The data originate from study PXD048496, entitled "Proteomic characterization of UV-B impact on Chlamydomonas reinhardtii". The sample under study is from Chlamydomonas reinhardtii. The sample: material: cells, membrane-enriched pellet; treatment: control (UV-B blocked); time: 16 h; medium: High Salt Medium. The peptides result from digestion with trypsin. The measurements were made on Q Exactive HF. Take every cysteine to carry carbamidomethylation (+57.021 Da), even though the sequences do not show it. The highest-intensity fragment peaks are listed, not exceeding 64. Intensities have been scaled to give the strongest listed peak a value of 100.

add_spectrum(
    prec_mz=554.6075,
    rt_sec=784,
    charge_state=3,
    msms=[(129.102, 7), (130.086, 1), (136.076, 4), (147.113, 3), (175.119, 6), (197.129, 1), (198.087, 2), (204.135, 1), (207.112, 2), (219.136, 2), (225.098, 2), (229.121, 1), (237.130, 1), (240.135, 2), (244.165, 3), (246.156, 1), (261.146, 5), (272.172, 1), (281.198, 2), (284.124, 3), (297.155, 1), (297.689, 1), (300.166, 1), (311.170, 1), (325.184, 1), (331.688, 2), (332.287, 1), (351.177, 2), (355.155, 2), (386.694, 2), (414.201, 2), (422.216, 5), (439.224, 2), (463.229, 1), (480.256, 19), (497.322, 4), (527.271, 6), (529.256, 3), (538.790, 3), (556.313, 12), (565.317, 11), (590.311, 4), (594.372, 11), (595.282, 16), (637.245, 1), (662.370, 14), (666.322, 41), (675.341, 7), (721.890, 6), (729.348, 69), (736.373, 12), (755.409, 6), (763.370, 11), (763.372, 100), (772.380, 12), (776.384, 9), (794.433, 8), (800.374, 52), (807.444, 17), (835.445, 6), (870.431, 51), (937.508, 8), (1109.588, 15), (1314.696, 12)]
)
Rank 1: VRPM(+15.99)GGDAVPADYAAR
ID confidence: 99%
Mods: oxidation on M4
Molecular formula: C70H112N22O23S
Precursor mass error: +0.9 ppm
Explained intensity: 44%
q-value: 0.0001
Source protein: Phosphotyrosine protein phosphatase I domain-containing protein (CHLRE_14g632767v5, A0A2K3CYU2)
Location: 212-227
Organism: Chlamydomonas reinhardtii
Observed mass: 1660.801 Da
Order not fixed by the main ion series: V1-A8, Y13-A14
Matched peaks:
Imm-Y 136.076
y1 175.119
internal VP 197.129
y2 246.156
internal PAD 284.124
y3-NH3 300.166
y4-NH3 463.229
y4 480.256
y5 595.282
y6 666.322
b8-CH4SO 736.373
y7 763.372
a8 772.380
b8 800.374
b9-CH4SO 835.445